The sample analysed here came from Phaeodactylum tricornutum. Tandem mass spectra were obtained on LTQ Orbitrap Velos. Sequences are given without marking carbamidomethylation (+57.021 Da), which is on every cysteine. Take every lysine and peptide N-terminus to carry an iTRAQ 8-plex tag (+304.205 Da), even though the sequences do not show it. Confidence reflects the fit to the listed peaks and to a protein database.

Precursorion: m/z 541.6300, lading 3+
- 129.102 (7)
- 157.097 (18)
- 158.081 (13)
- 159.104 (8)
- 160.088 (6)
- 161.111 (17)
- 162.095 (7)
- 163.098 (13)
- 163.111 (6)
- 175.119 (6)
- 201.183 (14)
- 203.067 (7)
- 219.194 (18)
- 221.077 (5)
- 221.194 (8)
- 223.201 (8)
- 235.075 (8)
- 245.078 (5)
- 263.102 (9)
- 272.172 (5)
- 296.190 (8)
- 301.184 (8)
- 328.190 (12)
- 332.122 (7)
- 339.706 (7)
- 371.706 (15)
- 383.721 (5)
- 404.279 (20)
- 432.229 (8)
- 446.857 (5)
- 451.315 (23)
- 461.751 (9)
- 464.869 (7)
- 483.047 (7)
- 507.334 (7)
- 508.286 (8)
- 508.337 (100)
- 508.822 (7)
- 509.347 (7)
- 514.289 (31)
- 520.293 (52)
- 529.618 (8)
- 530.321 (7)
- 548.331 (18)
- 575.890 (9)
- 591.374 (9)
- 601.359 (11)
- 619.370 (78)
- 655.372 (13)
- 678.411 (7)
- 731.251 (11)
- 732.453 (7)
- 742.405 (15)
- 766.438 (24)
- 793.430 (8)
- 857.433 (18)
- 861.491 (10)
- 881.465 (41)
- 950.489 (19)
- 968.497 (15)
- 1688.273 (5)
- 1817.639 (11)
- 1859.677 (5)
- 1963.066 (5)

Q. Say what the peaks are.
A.
- 451.32: y1
- 508.34: y2
- 655.37: y3
- 328.19: y3²⁺
- 742.41: y4
- 371.71: y4²⁺
- 857.43: y5
- 404.28: b1
- 548.33: b3
- 619.37: b4
- 766.44: b5
- 881.47: b6
- 968.50: b7
- 296.19: y3-CH4SO²⁺
- 678.41: y4-CH4SO
- 339.71: y4-CH4SO²⁺
- 793.43: y5-CH4SO
- 530.32: b3-H2O
- 601.36: b4-H2O
- 950.49: b7-H2O
- 591.37: a4
- 520.29: precursor-CH4SO³⁺
- 203.07: internal DS
- 235.08: internal SM[Oxidation]
- 263.10: internal FD
- 509.35: y2 iso1

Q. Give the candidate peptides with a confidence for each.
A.
1. VGSAFDSM[Oxidation]GK | very high

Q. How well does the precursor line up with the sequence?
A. That is an error of +5.3 ppm, since the calculated m/z is 541.6271.

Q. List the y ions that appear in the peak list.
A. y1, y2, y3, y4 and y5.

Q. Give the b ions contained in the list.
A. b1, b3, b4, b5, b6 and b7.